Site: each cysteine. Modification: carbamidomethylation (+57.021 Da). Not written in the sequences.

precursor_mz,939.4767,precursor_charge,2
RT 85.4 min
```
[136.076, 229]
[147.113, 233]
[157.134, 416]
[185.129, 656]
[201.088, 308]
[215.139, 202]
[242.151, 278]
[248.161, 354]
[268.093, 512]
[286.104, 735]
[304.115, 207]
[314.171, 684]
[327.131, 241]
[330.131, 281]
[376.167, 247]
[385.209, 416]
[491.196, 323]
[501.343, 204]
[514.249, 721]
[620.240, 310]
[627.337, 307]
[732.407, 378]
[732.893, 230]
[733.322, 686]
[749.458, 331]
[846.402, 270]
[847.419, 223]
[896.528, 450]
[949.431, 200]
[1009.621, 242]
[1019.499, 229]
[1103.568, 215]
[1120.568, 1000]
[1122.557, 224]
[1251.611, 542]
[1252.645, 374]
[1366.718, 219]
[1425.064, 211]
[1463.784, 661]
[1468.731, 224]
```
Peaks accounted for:
y1 147.113
a2 157.134
b2 185.129
b3 314.171
internal EAE 330.131
b4 385.209
internal PFMD 491.196
y4 501.343
b5 514.249
internal PFMDE 620.240
b6 627.337
internal PFMDEL 733.322
y14++ 847.419
y9 1120.568
y10 1251.611
Suggested sequence: ALEAEIMPFMDELIQK
Match probability: 0.99
Calculated monoisotopic mass: 1876.9315 Da
Precursor mass error: +3.9 ppm
Share of listed intensity explained: 47%
Bond coverage: 8 of 15
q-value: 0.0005
Neutral mass: 1876.939 Da

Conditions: The protease used was trypsin. Fragmentation used: HCD.